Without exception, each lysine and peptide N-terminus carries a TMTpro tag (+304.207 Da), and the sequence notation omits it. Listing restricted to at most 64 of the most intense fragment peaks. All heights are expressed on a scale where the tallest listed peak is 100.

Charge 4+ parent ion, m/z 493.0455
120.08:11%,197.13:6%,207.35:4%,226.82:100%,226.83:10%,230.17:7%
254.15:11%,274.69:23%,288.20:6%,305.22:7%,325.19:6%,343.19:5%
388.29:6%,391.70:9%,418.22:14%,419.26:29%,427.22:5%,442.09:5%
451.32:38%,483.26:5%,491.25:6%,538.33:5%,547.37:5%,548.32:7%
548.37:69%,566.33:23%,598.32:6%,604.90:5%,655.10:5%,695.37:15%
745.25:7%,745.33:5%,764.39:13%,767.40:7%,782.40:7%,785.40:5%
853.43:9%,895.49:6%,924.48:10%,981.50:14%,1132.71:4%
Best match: NFESAAGLTIIPK
Estimated confidence: confident
Next best: none found
Precursor mass error: -0.6 ppm
Cleavages seen: 9 of 12
From protein: ABC-type Dipeptide transport protein, periplasmic (dppA, Q6MQU9)
Position in protein: 160-172
Taxon: Bdellovibrio bacteriovorus
Stretches of unproven order: L8-I11
Fragment assignments: 120.08: immonium F; 274.69: y(2) 2+; 305.22: tag ion; 419.26: b(1); 451.32: y(1); 538.33: a(2); 548.37: y(2); 566.33: b(2); 695.37: b(3); 764.39: b(4)-H2O; 782.40: b(4); 853.43: b(5); 924.48: b(6); 981.50: b(7)

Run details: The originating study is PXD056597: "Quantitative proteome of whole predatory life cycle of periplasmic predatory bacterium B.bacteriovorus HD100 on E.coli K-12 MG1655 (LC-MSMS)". The sample was taken from Bdellovibrio bacteriovorus HD100. Conditions of this sample: strain: HD100 and K-12 MG1655; material: cell pellet; genotype: wild type; medium: Ca/HEPES buffer. Proteins were digested with trypsin. What were the spectra measured on? Orbitrap Fusion Lumos.